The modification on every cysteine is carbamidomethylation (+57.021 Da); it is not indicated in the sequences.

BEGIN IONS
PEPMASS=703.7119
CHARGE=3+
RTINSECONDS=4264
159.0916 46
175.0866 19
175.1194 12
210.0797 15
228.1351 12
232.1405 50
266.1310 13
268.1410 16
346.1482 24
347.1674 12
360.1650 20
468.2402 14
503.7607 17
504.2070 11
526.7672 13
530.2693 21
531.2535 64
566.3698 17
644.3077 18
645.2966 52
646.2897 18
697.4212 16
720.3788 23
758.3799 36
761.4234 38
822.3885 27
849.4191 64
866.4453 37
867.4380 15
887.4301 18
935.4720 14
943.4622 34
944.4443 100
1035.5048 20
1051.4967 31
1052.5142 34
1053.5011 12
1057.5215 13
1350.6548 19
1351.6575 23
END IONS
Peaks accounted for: [(761.42, "y7+"), (822.39, "b7+"), (935.47, "b8+ +L"), (468.24, "b8++"), (503.76, "b9++ +A"), (697.42, "y7-CH4SO+"), (530.27, "b10-H2O++")]
Assignment: RYAICSALAASALPALVM[Oxidation]SK - 0.60
Precursor neutral mass: 2108.114 Da

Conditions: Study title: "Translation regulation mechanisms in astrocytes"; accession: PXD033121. Biological source: Mus musculus. The protein sample was treated with trypsin for digestion. Spectra were recorded on Q Exactive HF using HCD fragmentation.